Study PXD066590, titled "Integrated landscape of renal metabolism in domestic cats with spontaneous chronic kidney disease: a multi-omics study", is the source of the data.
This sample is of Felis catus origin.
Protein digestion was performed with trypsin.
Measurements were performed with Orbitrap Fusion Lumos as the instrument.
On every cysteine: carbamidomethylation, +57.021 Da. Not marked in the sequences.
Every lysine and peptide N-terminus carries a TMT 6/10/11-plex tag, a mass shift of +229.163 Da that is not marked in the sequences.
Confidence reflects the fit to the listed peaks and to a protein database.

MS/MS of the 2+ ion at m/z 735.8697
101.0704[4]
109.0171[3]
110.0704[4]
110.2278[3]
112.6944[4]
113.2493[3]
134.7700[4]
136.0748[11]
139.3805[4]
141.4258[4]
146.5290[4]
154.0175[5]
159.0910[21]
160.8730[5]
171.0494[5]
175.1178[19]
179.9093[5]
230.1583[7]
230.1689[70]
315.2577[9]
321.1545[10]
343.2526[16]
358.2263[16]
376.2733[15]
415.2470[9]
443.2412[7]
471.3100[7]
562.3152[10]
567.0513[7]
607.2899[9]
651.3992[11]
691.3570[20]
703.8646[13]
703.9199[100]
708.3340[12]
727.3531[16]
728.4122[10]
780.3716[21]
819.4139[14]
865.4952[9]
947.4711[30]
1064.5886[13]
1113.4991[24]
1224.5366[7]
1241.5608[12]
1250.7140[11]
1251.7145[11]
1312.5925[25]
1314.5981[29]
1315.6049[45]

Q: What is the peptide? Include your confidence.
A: QGFEQQWYR
Confidence: high
Runners-up: none close

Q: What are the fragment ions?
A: 101.0704 Q immonium, 136.0748 Y immonium, 159.0910 W immonium, 175.1178 y1, 230.1689 intact tag, 321.1545 y2-NH3, 358.2263 b1, 415.2470 b2, 562.3152 b3, 691.3570 b4, 727.3531 prec-NH3 2+, 780.3716 y5, 819.4139 b5, 947.4711 b6, 1113.4991 y8

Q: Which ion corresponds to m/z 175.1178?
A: The peak at m/z 175.1178 belongs to y1, i.e. the last residue (R), charge 1+.

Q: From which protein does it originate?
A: Beta-glucuronidase (GUSB, O97524), residues 57 to 65.

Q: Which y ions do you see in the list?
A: y1, y5 and y8.

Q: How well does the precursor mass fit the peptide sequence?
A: theoretical_mz=735.8700; error=-0.4 ppm.